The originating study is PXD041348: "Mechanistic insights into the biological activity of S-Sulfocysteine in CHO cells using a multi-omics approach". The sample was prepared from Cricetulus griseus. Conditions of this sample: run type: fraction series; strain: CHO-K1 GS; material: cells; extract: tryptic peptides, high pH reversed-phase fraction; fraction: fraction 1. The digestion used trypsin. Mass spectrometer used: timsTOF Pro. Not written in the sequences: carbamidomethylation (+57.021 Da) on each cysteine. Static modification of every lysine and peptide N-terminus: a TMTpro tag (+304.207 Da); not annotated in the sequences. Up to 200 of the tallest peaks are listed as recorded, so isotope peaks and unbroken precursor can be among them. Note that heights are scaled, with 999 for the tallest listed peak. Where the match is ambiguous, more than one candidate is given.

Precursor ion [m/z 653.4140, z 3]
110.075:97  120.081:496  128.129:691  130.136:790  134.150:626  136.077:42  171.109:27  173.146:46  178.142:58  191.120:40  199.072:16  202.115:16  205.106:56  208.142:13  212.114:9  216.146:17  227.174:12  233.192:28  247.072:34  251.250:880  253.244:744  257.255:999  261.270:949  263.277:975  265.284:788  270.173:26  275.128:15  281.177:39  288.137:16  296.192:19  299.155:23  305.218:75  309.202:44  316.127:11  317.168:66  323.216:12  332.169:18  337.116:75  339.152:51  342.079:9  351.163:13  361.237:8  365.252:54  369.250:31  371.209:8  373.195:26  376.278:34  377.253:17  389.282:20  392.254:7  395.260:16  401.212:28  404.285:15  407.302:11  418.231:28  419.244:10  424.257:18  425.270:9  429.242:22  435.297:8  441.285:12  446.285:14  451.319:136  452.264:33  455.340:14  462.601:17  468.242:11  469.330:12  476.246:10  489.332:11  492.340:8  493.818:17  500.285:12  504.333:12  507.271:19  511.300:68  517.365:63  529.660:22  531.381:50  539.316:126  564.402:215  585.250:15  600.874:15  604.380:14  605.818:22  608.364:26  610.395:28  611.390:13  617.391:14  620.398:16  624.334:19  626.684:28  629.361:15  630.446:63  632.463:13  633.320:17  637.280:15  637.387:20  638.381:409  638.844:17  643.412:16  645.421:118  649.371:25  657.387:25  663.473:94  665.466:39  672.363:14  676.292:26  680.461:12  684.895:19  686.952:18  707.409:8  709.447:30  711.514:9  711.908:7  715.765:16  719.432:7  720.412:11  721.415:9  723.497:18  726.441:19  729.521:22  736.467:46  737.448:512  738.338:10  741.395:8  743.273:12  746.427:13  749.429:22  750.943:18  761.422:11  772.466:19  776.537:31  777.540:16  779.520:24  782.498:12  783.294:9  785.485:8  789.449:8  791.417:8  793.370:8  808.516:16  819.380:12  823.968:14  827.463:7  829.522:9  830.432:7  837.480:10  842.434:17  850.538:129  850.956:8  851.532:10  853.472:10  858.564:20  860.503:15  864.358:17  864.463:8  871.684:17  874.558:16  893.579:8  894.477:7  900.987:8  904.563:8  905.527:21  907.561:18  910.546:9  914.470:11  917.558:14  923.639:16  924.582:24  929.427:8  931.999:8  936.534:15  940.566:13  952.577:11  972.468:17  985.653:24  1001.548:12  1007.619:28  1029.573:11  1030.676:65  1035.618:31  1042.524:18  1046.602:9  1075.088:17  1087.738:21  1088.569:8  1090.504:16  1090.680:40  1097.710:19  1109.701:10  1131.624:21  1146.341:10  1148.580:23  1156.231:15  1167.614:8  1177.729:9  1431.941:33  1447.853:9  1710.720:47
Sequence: AYVVLGQFLVLK, very strong, 99%
Elemental formula: C83[13C]14H158N16[15N]4O21; Explained intensity: 33%; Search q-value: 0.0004; Observed mass: 1957.220 Da
Explained peaks: 451.319: y1, 564.402: y2, 663.473: y3, 923.639: y5, 611.390: y8++, 539.316: b2, 638.381: b3, 737.448: b4, 850.538: b5, 907.561: b6, 1035.618: b7, 719.432: b4-H2O, 610.395: a3, 1007.619: a7, 369.250: int. VVLG, 120.081: imm(F), 136.077: imm(Y), 128.129: reporter ion, 130.136: reporter ion, 134.150: reporter ion